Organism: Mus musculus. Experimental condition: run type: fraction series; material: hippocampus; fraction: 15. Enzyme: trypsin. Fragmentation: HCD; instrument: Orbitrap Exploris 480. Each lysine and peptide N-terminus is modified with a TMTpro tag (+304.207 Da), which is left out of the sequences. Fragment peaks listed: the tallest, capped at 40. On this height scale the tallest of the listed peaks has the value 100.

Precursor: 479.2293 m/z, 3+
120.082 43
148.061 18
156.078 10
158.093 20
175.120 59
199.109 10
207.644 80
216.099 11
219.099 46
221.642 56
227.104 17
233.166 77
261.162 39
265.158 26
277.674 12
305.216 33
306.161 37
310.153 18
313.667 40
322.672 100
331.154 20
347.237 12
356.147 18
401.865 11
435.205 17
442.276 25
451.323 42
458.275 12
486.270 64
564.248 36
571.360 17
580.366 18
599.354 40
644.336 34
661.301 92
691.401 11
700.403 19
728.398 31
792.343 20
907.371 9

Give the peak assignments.
y1 +R	175.120
y2 +M	306.161
y3 +E	435.205
y4 +E	564.248
y5 +P	661.301
y5^2	331.154
y6 +M	792.343
y7 +D	907.371
b1 +H	442.276
b1^2	221.642
b2^2 +S	265.158
b3 +D	644.336
b3^2	322.672
y1-NH3	158.093
b3-H2O^2	313.667
int PE-CO	199.109
int PE	227.104
int PEE	356.147
cleaved tag	305.216

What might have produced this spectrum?
HSDMPEEMR [99%]